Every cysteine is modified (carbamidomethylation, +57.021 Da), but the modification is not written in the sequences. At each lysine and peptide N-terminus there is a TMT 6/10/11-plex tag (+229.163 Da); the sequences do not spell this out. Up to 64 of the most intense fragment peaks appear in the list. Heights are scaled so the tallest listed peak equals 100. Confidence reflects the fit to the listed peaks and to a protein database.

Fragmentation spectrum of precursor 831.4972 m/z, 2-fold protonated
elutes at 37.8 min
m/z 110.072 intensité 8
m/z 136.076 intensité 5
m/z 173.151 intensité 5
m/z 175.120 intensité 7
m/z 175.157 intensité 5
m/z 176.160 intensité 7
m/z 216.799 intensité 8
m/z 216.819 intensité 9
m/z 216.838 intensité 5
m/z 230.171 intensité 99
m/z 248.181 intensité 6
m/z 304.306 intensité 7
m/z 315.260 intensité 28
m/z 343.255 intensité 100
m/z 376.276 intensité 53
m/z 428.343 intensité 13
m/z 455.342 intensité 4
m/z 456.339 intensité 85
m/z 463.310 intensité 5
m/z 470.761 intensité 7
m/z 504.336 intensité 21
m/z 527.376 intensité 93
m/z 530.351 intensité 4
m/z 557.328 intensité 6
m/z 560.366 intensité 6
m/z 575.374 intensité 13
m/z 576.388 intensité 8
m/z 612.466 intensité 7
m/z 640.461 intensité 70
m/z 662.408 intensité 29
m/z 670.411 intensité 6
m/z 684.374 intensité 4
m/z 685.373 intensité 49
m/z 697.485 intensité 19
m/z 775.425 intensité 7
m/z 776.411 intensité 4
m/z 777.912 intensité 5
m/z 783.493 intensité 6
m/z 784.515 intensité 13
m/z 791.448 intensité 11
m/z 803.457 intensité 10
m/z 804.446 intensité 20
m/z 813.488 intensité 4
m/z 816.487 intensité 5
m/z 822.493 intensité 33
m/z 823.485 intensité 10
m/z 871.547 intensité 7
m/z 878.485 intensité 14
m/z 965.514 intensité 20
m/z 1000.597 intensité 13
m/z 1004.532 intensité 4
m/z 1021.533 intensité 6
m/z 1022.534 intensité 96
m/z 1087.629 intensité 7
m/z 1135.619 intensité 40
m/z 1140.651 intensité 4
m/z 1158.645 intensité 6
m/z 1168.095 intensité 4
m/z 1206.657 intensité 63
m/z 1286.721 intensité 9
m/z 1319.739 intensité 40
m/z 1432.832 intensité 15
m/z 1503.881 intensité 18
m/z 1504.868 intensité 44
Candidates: {"LIAIGSSESAQK": "99%"}
Modified residues: only the fixed ones
Elemental formula: C67[13C]8H130N16[15N]2O23
Calculated mass: 1660.9765 Da
Precursor error: +2.0 ppm
Bonds covered: 11 of 11
From protein: N(G),N(G)-dimethylarginine dimethylaminohydrolase 1 (Ddah1, O08557)
Protein positions: 185-196
Precursor neutral mass: 1660.980 Da
Residues the ladder does not order: none
What each peak is: 230.171 is whole tag; 315.260 is a1; 343.255 is b1; 376.276 is y1; 428.343 is a2; 456.339 is b2; 504.336 is y2; 527.376 is b3; 575.374 is y3; 612.466 is a4; 640.461 is b4; 662.408 is y4; 697.485 is b5; 784.515 is b6; 791.448 is y5; 822.493 is parent-H2O++; 871.547 is b7; 878.485 is y6; 965.514 is y7; 1000.597 is b8; 1004.532 is y8-H2O; 1022.534 is y8; 1087.629 is b9; 1135.619 is y9; 1140.651 is b10-H2O; 1206.657 is y10; 1286.721 is b11; 1319.739 is y11

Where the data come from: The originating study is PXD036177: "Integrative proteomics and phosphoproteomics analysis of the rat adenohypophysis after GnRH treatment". Species: Rattus norvegicus. The enzyme used for digestion was trypsin. Note that the data were acquired on Q Exactive HF with HCD fragmentation.